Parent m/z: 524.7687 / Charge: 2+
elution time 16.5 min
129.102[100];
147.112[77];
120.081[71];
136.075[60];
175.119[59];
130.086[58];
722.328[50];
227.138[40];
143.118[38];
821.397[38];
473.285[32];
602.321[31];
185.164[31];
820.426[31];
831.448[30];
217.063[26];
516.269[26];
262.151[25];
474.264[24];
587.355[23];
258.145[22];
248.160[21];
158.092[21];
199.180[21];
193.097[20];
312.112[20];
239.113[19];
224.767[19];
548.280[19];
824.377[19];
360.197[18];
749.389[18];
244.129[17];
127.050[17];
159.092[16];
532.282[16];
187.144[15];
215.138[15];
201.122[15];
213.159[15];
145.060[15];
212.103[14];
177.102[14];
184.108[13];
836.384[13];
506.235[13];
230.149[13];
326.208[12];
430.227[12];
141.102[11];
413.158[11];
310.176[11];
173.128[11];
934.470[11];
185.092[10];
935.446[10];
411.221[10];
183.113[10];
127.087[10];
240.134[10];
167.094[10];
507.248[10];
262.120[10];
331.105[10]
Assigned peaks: 147.11: y1 +K, 430.23: y4 +PGE, 836.38: y7 +D[Carbamidomethyl]FS, 935.45: y8 +V, 213.16: b2 +LV, 532.28: b4 +D[Carbamidomethyl]F, 129.10: y1-H2O, 130.09: y1-NH3, 258.15: y2-H2O, 185.16: a2, 120.08: immonium F
Peptide call: LVD[Carbamidomethyl]FSPGEK 0.65; else another sequence or form 0.35

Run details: Species: Arabidopsis thaliana. The study looks for proteins that interact with QQS during Arabidopsis pollen development. Anther proteins from wild type and from plants overexpressing tagged QQS (35S:QQS-Flag or 35S:QQS-GFP) at flower stages 12-15 were immunoprecipitated with anti-Flag or GFP-Trap beads and analysed by mass spectrometry. Recorded for this sample: material: anthers; time: flower stage 12-15; extract: immunoprecipitate. The protease used was trypsin. The fragmentation method was HCD, and the measurements were made on LTQ.